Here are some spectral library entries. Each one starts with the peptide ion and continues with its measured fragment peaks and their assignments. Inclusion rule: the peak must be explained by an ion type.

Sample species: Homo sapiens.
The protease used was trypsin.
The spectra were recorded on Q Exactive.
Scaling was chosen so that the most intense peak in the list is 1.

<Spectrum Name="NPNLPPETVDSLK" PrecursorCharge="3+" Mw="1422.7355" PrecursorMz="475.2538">
<data>
  <peak x="129.102" int="1.00" annotation="y1-H2O"/>
  <peak x="147.113" int="0.50" annotation="y1"/>
  <peak x="439.229" int="0.40" annotation="b4"/>
  <peak x="212.103" int="0.38" annotation="b2"/>
  <peak x="662.369" int="0.35" annotation="y6"/>
  <peak x="536.282" int="0.34" annotation="b5"/>
  <peak x="462.256" int="0.32" annotation="y4"/>
  <peak x="130.086" int="0.28" annotation="y1-NH3"/>
  <peak x="561.322" int="0.20" annotation="y5"/>
  <peak x="347.226" int="0.18" annotation="y3"/>
  <peak x="102.055" int="0.15" annotation="imm(E)"/>
  <peak x="773.399" int="0.14" annotation="y7-H2O"/>
  <peak x="325.187" int="0.14" annotation="internal-PNL"/>
  <peak x="484.256" int="0.13" annotation="y9-H2O++"/>
  <peak x="326.145" int="0.12" annotation="b3"/>
  <peak x="260.196" int="0.11" annotation="y2"/>
  <peak x="791.413" int="0.10" annotation="y7"/>
  <peak x="324.156" int="0.09" annotation="internal-PPE"/>
  <peak x="870.453" int="0.06" annotation="y8-H2O"/>
  <peak x="888.464" int="0.05" annotation="y8"/>
</data>
</Spectrum>
P(correct): 0.99